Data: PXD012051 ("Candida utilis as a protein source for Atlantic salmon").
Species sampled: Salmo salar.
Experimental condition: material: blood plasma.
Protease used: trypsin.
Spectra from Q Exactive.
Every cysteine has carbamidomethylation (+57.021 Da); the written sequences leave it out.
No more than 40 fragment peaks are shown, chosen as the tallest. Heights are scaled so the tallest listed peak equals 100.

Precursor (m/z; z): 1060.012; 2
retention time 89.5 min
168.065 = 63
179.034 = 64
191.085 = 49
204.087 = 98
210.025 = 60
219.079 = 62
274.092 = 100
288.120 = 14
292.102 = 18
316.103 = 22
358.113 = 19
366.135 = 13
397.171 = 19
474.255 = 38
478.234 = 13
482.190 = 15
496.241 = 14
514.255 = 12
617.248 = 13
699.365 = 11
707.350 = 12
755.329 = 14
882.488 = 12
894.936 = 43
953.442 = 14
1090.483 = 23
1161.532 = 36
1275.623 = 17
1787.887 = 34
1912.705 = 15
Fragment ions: [(474.26, "y4"), (953.44, "y8"), (1090.48, "y9"), (1161.53, "y10"), (1787.89, "y16"), (219.08, "b2"), (191.09, "a2")]
Best hit: SMLPSETVIAHSMNFPTEK (confidence 90%)
Modifications: none; Share of listed intensity explained: 27%; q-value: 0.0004